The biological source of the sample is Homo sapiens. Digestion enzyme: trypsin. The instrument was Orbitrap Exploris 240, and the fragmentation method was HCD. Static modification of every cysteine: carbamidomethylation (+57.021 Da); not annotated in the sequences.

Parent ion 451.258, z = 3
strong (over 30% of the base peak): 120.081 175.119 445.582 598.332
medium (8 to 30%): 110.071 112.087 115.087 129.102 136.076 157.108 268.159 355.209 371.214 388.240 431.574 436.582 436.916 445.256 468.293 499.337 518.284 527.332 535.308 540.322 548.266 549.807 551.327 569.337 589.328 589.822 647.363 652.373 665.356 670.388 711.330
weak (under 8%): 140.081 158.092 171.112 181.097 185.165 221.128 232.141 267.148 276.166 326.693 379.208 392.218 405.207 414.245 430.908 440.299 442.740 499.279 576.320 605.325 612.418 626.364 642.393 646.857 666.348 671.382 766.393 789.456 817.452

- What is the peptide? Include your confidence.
  RPTLTTFFGRR (secure)

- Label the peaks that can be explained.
  175.119,y1
388.240,y3
535.308,y4
268.159,y4^2
392.218,y6^2
442.740,y7^2
499.279,y8^2
549.807,y9^2
598.332,y10^2
355.209,b3
468.293,b4
569.337,b5
670.388,b6
817.452,b7
589.328,b10^2
157.108,y1-18
158.092,y1-17
371.214,y3-17
518.284,y4-17
665.356,y5-17
766.393,y6-17
589.822,y10-17^2
551.327,b5-18
276.166,b5-18^2
652.373,b6-18
326.693,b6-18^2
440.299,a4
642.393,a6
789.456,a7
445.256,p-18^3
445.582,p-17^3
112.087,imm. R-17
120.081,imm. F

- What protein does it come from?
  Leukosialin (SPN, P16150), residues 339 to 349.

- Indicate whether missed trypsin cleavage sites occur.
  Count: 1. Location: after R10.

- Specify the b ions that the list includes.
  b3, b4, b5, b6, b7 and b10.

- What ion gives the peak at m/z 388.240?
  mz=388.240; ion=y3; description=the last 3 residues (GRR), charge 1+